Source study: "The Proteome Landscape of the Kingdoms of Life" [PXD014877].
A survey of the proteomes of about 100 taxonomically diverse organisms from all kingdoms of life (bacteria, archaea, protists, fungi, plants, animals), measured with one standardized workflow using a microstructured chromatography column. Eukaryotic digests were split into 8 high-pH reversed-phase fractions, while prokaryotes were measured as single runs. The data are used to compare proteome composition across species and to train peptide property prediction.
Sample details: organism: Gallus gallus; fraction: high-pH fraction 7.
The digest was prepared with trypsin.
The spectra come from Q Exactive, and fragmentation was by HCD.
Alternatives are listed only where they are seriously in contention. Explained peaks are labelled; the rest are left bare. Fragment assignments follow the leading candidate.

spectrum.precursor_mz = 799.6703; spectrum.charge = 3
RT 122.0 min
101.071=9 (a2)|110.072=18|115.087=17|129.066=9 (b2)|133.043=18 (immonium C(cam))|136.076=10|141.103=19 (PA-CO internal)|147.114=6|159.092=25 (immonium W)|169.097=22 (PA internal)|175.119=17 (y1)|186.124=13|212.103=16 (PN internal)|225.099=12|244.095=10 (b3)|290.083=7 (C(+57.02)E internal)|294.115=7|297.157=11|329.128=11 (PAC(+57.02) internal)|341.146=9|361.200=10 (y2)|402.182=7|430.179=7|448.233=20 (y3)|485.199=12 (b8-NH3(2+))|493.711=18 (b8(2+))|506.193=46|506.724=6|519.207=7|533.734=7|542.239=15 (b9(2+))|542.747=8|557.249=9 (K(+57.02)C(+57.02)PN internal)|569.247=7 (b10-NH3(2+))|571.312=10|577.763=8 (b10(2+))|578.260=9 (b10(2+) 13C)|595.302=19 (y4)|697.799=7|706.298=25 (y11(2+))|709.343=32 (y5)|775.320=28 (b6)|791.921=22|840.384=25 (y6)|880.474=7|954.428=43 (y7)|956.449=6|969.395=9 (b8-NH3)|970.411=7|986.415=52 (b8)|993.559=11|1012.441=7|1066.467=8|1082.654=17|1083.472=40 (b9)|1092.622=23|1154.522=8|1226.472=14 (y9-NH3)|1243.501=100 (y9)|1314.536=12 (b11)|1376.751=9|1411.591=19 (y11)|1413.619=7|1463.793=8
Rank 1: AGDWK(+57.02)C(+57.02)PNPAC(+57.02)ENMNFSWR
Chance of being right: 0.75
Also possible: n/a
Precursor neutral mass: 2395.989 Da